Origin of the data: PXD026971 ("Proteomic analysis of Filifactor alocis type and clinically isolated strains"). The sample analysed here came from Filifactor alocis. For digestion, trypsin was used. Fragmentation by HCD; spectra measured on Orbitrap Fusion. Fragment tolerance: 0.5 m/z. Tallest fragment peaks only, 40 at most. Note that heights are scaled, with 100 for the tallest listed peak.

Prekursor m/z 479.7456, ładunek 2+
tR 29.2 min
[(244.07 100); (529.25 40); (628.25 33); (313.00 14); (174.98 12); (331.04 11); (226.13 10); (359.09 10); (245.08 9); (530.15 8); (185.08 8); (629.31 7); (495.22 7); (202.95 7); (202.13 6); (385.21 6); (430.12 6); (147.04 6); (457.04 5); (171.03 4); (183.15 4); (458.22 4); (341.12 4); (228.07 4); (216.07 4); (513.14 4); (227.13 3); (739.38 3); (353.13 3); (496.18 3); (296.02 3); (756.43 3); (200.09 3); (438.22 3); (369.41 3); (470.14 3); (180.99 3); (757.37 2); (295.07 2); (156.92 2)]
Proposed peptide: DSQVAVDPK
Reliability: very strong, 99%
Also possible: none found
Chemical formula: C40H67N11O16; Theoretical neutral mass: 957.4767 Da; Mass error: -0.1 ppm; Backbone bonds with an ion: 6 of 8; Protein's organism: Filifactor alocis; Neutral mass: 957.477 Da; Order not fixed by the main ion series: D1-S2, A5-V6
Fragment ions: y2 (244.07); y5 (529.25); y6 (628.25); b3-H2O (313.00); a2 (174.98); b3 (331.04); y2-H2O (226.13); y3 (359.09); y5 iso1 (530.15); b2-H2O (185.08); y6 iso1 (629.31); b2 (202.95); b4 (430.12); y1 (147.04); y3-H2O (341.12); y7-NH3 (739.38); y7 (756.43)